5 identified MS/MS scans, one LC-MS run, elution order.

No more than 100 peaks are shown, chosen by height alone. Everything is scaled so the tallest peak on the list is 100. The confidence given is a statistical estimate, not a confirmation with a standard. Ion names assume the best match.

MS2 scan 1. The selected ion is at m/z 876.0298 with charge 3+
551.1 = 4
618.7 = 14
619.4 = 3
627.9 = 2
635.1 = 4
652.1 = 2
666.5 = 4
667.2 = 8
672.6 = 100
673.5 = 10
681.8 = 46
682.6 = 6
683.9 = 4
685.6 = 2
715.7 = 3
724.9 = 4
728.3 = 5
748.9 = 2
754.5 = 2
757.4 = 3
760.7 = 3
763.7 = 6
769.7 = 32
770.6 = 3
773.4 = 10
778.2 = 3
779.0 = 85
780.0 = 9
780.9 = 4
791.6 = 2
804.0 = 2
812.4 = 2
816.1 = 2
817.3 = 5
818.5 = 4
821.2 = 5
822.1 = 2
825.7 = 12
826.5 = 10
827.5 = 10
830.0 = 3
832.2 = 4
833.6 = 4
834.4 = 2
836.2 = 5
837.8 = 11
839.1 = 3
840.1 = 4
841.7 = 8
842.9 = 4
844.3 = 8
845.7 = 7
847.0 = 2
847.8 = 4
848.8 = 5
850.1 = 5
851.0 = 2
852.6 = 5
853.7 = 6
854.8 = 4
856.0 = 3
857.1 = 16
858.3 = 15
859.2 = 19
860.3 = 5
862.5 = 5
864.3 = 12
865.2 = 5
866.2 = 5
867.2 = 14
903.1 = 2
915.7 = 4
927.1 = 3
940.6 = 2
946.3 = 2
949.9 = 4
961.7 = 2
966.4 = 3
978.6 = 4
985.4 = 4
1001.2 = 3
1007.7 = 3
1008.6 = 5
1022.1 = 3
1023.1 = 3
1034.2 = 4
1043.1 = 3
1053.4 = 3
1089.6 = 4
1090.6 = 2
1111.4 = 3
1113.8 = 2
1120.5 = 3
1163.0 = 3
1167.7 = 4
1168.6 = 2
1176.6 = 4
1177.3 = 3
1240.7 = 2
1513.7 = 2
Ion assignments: 1089.6 y9+, 1513.7 y12+ +C[+71.0371]YS, 837.8 y20+++, 728.3 b6+, 985.4 b8+ +EQ, 769.7 b12++, 827.5 b20+++, 1090.6 y9+ isotope
Peptide call: DC[+71.0371]DHADEQKC[+71.0371]YSC[+71.0371]GEFGHIQK
ID confidence: 90%

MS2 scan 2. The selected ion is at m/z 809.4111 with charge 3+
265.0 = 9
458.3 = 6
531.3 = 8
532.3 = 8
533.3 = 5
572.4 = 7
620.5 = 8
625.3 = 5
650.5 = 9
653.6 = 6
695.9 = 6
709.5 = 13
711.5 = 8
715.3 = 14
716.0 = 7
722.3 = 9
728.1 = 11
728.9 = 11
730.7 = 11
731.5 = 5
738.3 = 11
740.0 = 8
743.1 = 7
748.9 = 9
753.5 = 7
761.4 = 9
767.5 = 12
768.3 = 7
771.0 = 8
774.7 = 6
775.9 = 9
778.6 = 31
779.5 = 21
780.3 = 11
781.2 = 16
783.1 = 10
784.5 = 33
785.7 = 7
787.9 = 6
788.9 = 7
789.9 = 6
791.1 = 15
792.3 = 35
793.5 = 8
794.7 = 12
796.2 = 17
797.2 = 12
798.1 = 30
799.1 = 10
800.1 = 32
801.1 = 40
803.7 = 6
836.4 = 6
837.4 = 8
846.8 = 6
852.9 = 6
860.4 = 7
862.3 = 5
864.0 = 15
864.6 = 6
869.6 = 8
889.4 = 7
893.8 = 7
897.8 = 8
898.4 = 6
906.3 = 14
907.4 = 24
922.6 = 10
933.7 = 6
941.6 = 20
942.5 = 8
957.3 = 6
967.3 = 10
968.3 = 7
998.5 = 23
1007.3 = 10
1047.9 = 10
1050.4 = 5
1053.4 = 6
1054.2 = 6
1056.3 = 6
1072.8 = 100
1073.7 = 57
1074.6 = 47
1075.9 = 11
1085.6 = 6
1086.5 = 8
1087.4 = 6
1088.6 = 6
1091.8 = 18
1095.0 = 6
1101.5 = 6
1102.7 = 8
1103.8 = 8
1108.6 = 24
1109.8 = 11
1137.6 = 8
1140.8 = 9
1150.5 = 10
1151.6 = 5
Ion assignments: 620.5 y5+, 836.4 y7+ +TD, 1137.6 y10+ +STL, 906.3 y16++, 941.6 y17++ +A, 1047.9 y19++ +VI, 728.1 y20+++ +S, 753.5 b7+, 967.3 b9+ +VD, 796.2 b15++, 531.3 b15+++, 1140.8 b21++, 1086.5 b10-H2O+, 968.3 b9+ isotope
Peptide call: NMSVIAHVDHGKSTLTDSLVC[+71.0371]K
ID confidence: 90%

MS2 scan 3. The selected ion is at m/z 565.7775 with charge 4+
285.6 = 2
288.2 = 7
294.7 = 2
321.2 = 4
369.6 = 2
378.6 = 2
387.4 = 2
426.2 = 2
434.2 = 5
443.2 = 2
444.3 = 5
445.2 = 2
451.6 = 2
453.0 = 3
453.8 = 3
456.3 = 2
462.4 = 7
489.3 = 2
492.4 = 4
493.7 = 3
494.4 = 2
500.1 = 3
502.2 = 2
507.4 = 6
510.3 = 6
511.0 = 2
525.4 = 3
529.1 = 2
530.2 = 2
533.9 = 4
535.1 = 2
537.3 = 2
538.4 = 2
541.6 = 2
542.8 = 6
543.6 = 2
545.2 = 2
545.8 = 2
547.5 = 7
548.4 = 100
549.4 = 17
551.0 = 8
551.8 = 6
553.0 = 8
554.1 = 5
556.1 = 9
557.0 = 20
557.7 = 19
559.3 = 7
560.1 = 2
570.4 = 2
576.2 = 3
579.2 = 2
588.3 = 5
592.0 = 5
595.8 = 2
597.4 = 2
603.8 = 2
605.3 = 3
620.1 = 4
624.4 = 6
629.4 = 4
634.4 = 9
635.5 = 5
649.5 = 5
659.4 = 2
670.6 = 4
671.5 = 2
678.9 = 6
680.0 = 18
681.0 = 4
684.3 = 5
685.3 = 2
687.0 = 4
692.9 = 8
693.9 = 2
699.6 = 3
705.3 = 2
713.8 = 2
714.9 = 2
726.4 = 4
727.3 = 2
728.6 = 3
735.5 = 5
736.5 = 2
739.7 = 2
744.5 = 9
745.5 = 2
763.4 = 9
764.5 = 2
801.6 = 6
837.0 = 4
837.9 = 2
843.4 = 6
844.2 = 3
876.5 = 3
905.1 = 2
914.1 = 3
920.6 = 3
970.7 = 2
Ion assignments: 321.2 y2+ +C[+71.0371]K, 434.2 y3+ +I, 634.4 y5+ +SL, 763.4 y6+ +E, 876.5 y7+ +L, 680.0 y11++, 744.5 y12++ +E, 588.3 b5+, 659.4 b6+ +A, 692.9 b12++, 556.1 y9-H2O++, 557.7 b10-H2O++, 764.5 y6+ isotope
Peptide call: RKTSDANETEDHLESLIC[+71.0371]K
ID confidence: 90%

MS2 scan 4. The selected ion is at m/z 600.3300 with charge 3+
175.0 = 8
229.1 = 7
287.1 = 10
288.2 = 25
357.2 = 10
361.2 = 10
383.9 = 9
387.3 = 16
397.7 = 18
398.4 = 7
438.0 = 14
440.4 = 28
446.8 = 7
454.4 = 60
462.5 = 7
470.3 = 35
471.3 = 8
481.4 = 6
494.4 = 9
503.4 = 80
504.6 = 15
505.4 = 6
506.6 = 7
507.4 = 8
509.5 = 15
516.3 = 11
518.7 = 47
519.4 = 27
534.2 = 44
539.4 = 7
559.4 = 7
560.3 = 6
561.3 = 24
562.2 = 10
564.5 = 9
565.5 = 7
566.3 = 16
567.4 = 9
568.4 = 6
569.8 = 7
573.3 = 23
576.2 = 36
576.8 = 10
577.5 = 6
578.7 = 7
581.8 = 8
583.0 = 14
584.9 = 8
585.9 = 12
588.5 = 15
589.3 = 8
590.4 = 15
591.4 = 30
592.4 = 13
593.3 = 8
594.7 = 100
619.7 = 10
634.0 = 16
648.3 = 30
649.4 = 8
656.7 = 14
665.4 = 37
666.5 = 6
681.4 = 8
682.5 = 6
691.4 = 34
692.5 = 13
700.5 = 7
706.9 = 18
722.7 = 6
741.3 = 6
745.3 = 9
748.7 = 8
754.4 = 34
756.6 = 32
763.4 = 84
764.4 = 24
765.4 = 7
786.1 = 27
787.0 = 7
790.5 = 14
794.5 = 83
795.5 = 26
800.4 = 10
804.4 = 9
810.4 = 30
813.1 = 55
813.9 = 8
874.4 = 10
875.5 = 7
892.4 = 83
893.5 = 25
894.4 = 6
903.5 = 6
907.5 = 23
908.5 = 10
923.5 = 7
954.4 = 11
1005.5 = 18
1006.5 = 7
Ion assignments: 175.0 y1+ +R, 288.2 y2+ +L, 387.3 y3+ +V, 561.3 y4+ +C[+71.0371], 648.3 y5+ +S, 763.4 y6+ +D, 892.4 y7+ +E, 446.8 y7++, 1005.5 y8+ +I, 503.4 y8++, 588.5 y10++ +GI, 665.4 y12++ +PG, 786.1 y14++ +KI, 229.1 b2+ +VE, 357.2 b3+ +K, 470.3 b4+ +I, 681.4 b7+ +PGG, 794.5 b8+ +I, 397.7 b8++, 907.5 b9+ +I, 454.4 b9++, 518.7 b10++ +E, 576.2 b11++ +D, 706.9 b13++ +SC[+71.0371], 756.6 b14++ +V, 813.1 b15++ +L, 874.4 y7-H2O+, 539.4 a5+, 594.7 prec-H2O+++, 471.3 b4+ isotope, 562.2 y4+ isotope, 649.4 y5+ isotope, 764.4 y6+ isotope, 795.5 b8+ isotope, 893.5 y7+ isotope, 908.5 b9+ isotope, 1006.5 y8+ isotope
Peptide call: VEKIPGGIIEDSC[+71.0371]VLR
ID confidence: 90%

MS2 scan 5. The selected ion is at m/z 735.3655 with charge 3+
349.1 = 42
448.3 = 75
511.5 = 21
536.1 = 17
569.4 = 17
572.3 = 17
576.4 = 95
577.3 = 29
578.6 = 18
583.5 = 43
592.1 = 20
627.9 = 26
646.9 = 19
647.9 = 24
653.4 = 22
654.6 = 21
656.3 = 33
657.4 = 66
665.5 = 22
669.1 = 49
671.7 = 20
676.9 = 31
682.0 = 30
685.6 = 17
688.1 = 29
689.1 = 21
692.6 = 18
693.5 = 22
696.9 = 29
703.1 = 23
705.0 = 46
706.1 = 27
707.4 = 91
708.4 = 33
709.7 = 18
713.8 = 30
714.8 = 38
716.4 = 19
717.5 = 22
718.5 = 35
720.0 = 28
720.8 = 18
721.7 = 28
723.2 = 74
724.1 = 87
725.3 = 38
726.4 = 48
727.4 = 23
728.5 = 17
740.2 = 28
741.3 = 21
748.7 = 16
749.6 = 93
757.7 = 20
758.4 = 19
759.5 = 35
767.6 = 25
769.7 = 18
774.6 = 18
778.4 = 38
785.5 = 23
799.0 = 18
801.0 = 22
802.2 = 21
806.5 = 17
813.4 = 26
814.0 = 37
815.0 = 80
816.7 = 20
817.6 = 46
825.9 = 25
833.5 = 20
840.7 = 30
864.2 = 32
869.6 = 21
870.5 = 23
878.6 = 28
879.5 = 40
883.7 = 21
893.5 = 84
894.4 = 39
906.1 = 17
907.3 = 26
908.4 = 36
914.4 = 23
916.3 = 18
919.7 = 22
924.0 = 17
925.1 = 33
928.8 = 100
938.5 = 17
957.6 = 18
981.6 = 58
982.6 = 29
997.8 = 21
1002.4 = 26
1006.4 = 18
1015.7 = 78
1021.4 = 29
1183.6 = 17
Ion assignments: 349.1 y2+ +C[+71.0371]R, 448.3 y3+ +V, 576.4 y4+ +Q, 707.4 y5+ +M, 778.4 y6+ +A, 893.5 y7+ +D, 1021.4 y8+ +Q, 703.1 y11++ +RNL, 767.6 y12++ +E, 925.1 y15++ +SEV, 981.6 y16++ +L, 572.3 b5+, 536.1 b9++, 1183.6 b10+ +L, 656.3 b11++ +Q, 713.8 b12++ +D, 749.6 b13++ +A, 815.0 b14++ +M, 928.8 b16++ +QV, 1015.7 b17++ +C[+71.0371], 653.4 b6-H2O+, 577.3 y4+ isotope, 708.4 y5+ isotope, 894.4 y7+ isotope
Peptide call: EILSEVERNLQDAMQVC[+71.0371]R
ID confidence: 90%

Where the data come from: Sample origin: Mus musculus. Recorded for this sample: material: purified recombinant protein (ISM1-His); genotype: recombinant His-tagged Ism1; method: LC-MS, 6220 time-of-flight. enzyme=trypsin. The technique used to fragment the peptides was CID. Expect fragment mass errors of up to 0.5 m/z.